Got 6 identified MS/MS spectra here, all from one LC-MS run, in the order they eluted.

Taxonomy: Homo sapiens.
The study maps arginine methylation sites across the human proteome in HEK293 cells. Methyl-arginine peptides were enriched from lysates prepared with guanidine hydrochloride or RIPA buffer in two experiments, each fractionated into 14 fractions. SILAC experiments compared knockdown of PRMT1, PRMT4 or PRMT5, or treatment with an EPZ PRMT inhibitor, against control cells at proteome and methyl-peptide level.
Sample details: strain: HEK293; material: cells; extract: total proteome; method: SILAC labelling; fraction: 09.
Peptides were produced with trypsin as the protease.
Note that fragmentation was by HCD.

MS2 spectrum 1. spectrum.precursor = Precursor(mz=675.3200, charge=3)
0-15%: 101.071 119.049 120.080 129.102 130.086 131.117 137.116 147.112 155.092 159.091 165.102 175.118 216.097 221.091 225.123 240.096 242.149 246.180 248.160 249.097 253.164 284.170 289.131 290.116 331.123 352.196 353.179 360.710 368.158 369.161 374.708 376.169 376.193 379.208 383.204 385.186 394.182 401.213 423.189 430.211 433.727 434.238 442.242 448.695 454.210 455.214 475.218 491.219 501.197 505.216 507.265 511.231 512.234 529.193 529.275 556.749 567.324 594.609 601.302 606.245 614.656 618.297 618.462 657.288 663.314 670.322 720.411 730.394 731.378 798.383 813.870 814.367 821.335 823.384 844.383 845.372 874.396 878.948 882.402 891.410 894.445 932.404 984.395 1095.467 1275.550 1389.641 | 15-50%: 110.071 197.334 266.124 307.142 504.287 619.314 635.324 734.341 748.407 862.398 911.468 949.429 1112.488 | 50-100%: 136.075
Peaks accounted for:
147.112,y1 +K
504.287,y4 +SNR
619.314,y5 +D
734.341,y6 +D
862.398,y7 +Q
949.429,y8 +S
475.218,y8 2+
1112.488,y9 +Y
556.749,y9 2+
1275.550,y10 +Y
891.410,y14 2+
594.609,y14 3+
242.149,b2 +LQ
379.208,b3 +H
507.265,b4 +Q
635.324,b5 +Q
748.407,b6 +L
374.708,b6 2+
911.468,b7 +Y
129.102,y1-H2O
130.086,y1-NH3
601.302,y5-H2O
844.383,y7-H2O
845.372,y7-NH3
423.189,y7-NH3 2+
932.404,y8-NH3
1095.467,y9-NH3
813.870,y13-H2O 2+
814.367,y13-NH3 2+
882.402,y14-H2O 2+
225.123,b2-NH3
618.297,b5-NH3
730.394,b6-H2O
731.378,b6-NH3
894.445,b7-NH3
720.411,a6
216.097,int. SQ
266.124,int. QH
331.123,int. SQD
394.182,int. QHQ
101.071,imm. Q
110.071,imm. H
136.075,imm. Y
Interpretation: LQHQQLYYSQDDSNRK with an M+1 precursor - 0.90
Theoretical neutral mass: 2021.9555 Da; Matched intensity: 65%; From protein: Plakophilin-4 (PKP4, Q99569); Location: 1109-1124; Precursor neutral mass: 2022.938 Da (M+1 peak)

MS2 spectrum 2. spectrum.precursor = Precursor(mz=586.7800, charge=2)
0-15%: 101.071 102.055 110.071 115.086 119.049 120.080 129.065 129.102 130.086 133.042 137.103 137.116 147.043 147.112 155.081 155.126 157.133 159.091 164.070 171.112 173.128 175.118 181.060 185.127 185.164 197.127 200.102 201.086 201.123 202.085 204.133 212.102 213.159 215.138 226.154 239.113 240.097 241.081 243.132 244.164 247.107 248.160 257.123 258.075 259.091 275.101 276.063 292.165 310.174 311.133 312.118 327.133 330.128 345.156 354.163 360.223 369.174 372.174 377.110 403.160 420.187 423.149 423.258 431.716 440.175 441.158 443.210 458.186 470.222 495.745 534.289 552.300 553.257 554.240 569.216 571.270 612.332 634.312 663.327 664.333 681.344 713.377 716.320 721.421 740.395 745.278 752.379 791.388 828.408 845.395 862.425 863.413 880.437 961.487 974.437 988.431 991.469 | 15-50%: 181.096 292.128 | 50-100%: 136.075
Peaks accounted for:
147.112,y1 +K
310.174,y2 +Y
423.258,y3 +L
552.300,y4 +E
681.344,y5 +E
752.379,y6 +A
880.437,y7 +Q
292.128,b2 +YQ
420.187,b3 +Q
129.102,y1-H2O
130.086,y1-NH3
292.165,y2-H2O
534.289,y4-H2O
663.327,y5-H2O
862.425,y7-H2O
863.413,y7-NH3
431.716,y7-H2O 2+
991.469,y8-NH3
495.745,y8-H2O 2+
275.101,b2-NH3
403.160,b3-NH3
200.102,int. QA
201.086,int. AE
215.138,int. EL-CO
241.081,int. EE-H2O
243.132,int. EL
257.123,int. QQ
259.091,int. EE
312.118,int. AEE-H2O
330.128,int. AEE
354.163,int. EEL-H2O
372.174,int. EEL
443.210,int. AEEL
458.186,int. QAEE
101.071,imm. Q
102.055,imm. E
136.075,imm. Y
664.333,y5-H2O 13C
Interpretation: YQQAEELYK with an M+1 precursor - 0.90
Theoretical neutral mass: 1170.5557 Da; Matched intensity: 57%; From protein: Kinesin light chain 3 (KLC3, Q6P597); Location: 391-399; Precursor neutral mass: 1171.545 Da (M+1 peak)

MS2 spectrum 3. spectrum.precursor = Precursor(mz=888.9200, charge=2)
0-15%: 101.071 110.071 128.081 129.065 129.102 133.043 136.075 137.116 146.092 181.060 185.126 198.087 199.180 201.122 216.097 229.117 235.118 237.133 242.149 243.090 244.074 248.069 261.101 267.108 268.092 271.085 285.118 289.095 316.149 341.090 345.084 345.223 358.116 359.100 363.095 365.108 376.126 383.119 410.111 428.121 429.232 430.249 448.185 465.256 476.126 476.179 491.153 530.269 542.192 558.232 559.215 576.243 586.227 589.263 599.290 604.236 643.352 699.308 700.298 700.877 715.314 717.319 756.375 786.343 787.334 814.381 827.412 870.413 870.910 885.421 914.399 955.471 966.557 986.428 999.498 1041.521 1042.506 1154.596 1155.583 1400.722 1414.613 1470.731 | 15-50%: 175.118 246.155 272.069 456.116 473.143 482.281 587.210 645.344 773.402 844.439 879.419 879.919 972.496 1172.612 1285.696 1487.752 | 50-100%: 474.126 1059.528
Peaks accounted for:
175.118,y1 +R
246.155,y2 +A
345.223,y3 +V
482.281,y4 +H
645.344,y5 +Y
773.402,y6 +Q
844.439,y7 +A
972.496,y8 +Q
1059.528,y9 +S
530.269,y9 2+
1172.612,y10 +L
1285.696,y11 +L
643.352,y11 2+
1400.722,y12 +D
1487.752,y13 +S
289.095,b2 +QC[+57.0215]
376.126,b3 +S
491.153,b4 +D
604.236,b5 +L
717.319,b6 +L
465.256,y4-NH3
756.375,y6-NH3
827.412,y7-NH3
955.471,y8-NH3
1041.521,y9-H2O
1042.506,y9-NH3
1154.596,y10-H2O
1155.583,y10-NH3
1470.731,y13-NH3
271.085,b2-H2O
272.069,b2-NH3
358.116,b3-H2O
359.100,b3-NH3
473.143,b4-H2O
474.126,b4-NH3
586.227,b5-H2O
587.210,b5-NH3
699.308,b6-H2O
700.298,b6-NH3
786.343,b7-H2O
914.399,b8-H2O
986.428,b9-NH3
101.071,a1
261.101,a2
576.243,a5
879.419,p-H2O 2+
879.919,p-NH3 2+
198.087,int. SQ-H2O
201.122,int. LS
216.097,int. SQ
229.117,int. DL
237.133,int. HV
248.069,int. C[+57.0215]S
316.149,int. SDL
345.084,int. C[+57.0215]SD-H2O
363.095,int. C[+57.0215]SD
429.232,int. SDLL
476.179,int. C[+57.0215]SDL
110.071,imm. H
133.043,imm. C(cam)
136.075,imm. Y
Interpretation: QC[+57.0215]SDLLSQAQYHVAR with an M+1 precursor - 0.90
Theoretical neutral mass: 1774.8421 Da; Matched intensity: 84%; From protein: RNA polymerase-associated protein CTR9 homolog (CTR9, Q6PD62); Location: 816-830; Precursor neutral mass: 1775.825 Da (M+1 peak)

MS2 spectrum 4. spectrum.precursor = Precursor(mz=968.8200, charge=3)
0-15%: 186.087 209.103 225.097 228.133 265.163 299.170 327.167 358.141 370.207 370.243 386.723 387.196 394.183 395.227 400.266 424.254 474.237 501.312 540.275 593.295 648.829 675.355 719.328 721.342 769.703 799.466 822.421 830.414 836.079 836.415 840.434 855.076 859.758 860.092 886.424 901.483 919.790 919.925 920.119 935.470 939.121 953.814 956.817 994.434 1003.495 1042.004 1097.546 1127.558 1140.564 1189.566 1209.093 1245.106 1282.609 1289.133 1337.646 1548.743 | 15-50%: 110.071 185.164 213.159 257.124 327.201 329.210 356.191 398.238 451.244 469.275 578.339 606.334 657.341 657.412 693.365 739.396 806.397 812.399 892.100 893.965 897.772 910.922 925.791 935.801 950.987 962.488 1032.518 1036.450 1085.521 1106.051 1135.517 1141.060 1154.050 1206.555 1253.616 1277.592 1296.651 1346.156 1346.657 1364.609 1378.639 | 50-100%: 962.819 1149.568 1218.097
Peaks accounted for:
400.266,y3 +PRK
501.312,y4 +T
657.412,y5 +R
329.210,y5 2+
386.723,y6 2+ +D
901.483,y7 +E
451.244,y7 2+
657.341,y11 2+
893.965,y16 2+
950.987,y17 2+ +N
1032.518,y18 2+ +Y
1106.051,y19 2+ +F
1149.568,y20 2+ +S
1218.097,y21 2+ +H
1253.616,y22 2+ +A
1289.133,y23 2+ +A
859.758,y23 3+
1346.156,y24 2+ +N
897.772,y24 3+
213.159,b2 +VI
327.201,b3 +N
398.238,b4 +A
469.275,b5 +A
606.334,b6 +H
693.365,b7 +S
840.434,b8 +F
1003.495,b9 +Y
1085.521,y9-H2O
1296.651,y11-NH3
648.829,y11-NH3 2+
1097.546,y19-NH3 2+
1140.564,y20-H2O 2+
1141.060,y20-NH3 2+
1209.093,y21-H2O 2+
1245.106,y22-NH3 2+
1337.646,y24-NH3 2+
675.355,b7-H2O
822.421,b8-H2O
935.470,b18-H2O 2+
185.164,a2
370.243,a4
578.339,a6
962.488,p-H2O 3+
962.819,p-NH3 3+
186.087,int. NA
209.103,int. AH
225.097,int. HS
228.133,int. IN
257.124,int. NAA
299.170,int. INA
370.207,int. INAA
394.183,int. NAAH
110.071,imm. H
860.092,y23 3+ 13C
1346.657,y24 2+ 13C
Interpretation: VINAAHSFYNGTTTLPISDEDRTPRK with an M+1 precursor - 0.90
Theoretical neutral mass: 2902.4573 Da; Matched intensity: 69%; From protein: GMP synthase [glutamine-hydrolyzing] (GMPS, P49915); Location: 296-321; Precursor neutral mass: 2903.438 Da (M+1 peak)

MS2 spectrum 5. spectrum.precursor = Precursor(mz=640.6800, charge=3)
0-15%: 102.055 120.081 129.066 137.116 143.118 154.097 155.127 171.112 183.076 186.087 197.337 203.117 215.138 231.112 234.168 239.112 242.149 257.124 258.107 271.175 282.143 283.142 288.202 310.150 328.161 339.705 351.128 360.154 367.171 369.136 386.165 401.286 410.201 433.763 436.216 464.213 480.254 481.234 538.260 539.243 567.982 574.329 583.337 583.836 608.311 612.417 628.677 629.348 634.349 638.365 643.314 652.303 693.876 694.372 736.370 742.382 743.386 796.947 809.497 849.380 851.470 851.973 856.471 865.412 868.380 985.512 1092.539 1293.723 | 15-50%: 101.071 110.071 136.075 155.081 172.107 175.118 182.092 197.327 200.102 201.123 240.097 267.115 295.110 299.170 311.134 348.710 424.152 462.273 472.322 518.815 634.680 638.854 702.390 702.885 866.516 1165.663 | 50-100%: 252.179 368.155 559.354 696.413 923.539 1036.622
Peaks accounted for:
175.118,y1 +R
288.202,y2 +L
401.286,y3 +L
472.322,y4 +A
559.354,y5 +S
696.413,y6 +H
348.710,y6 2+
809.497,y7 +L
866.516,y8 +G
433.763,y8 2+
923.539,y9 +G
462.273,y9 2+
1036.622,y10 +L
518.815,y10 2+
1165.663,y11 +E
583.337,y11 2+
1293.723,y12 +Q
200.102,b2 +QA
328.161,b3 +Q
271.175,y2-NH3
339.705,y6-H2O 2+
574.329,y11-H2O 2+
638.365,y12-H2O 2+
638.854,y12-NH3 2+
702.390,y13-H2O 2+
702.885,y13-NH3 2+
851.470,y16-H2O 2+
182.092,b2-H2O
183.076,b2-NH3
310.150,b3-H2O
311.134,b3-NH3
367.171,b4-H2O
368.155,b4-NH3
480.254,b5-H2O
481.234,b5-NH3
608.311,b6-H2O
736.370,b7-H2O
865.412,b8-H2O
1092.539,b11-H2O
101.071,a1
172.107,a2
634.349,p-H2O 3+
634.680,p-NH3 3+
143.118,int. GL-CO
171.112,int. GL
186.087,int. QG
240.097,int. QE-H2O
242.149,int. LQ
257.124,int. QQ
258.107,int. QE
299.170,int. QGL
386.165,int. QQE
102.055,imm. E
110.071,imm. H
583.836,y11 2+ 13C
851.973,y16-H2O 2+ 13C
Interpretation: QAQGLQQELGGLHSALLR with an M+1 precursor - 0.85
Theoretical neutral mass: 1918.0385 Da; Matched intensity: 68%; From protein: Integrator complex subunit 2 (INTS2, Q9H0H0); Location: 695-712; Precursor neutral mass: 1919.018 Da (M+1 peak)

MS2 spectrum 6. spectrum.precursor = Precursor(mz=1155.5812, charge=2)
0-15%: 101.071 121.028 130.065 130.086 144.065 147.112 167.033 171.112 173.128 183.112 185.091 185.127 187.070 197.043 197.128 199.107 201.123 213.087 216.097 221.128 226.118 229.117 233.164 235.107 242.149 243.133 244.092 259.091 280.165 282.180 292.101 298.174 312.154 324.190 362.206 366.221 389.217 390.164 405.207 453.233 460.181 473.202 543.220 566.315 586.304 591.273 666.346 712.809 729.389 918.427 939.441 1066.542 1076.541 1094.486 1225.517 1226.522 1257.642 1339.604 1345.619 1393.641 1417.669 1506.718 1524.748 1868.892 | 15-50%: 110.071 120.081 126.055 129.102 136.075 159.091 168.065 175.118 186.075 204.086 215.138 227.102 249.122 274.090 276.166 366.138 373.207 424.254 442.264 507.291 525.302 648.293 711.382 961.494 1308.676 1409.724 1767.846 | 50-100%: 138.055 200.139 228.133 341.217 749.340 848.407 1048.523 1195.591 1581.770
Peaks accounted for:
175.118,y1 +R
276.166,y2 +T
405.207,y3 +E
591.273,y5 +GE
648.293,y6 +G
749.340,y7 +T
848.407,y8 +V
961.494,y9 +I
1048.523,y10 +S
1195.591,y11 +F
1308.676,y12 +I
1409.724,y13 +T
1524.748,y14 +D
1581.770,y15 +G
1767.846,y16 +W
1868.892,y17 +T
228.133,b2 +NI
341.217,b3 +L
442.264,b4 +T
729.389,b6 +TW
324.190,b3-NH3
424.254,b4-H2O
525.302,b5-H2O
711.382,b6-H2O
200.139,a2
173.128,int. SI-CO
183.112,int. SI-H2O
187.070,int. GE
197.128,int. LT-H2O
201.123,int. SI
215.138,int. LT
216.097,int. TGG
235.107,int. FS
244.092,int. GGE
259.091,int. EE
362.206,int. TIF
460.181,int. TWGD
120.081,imm. F
159.091,imm. W
Interpretation: NILTTWGDTIFSIVTGGEETR - 0.99
Theoretical neutral mass: 2309.1539 Da; Matched intensity: 55%; From protein: Transport and Golgi organization protein 1 homolog (MIA3, Q5JRA6); Location: 378-398; Precursor neutral mass: 2309.148 Da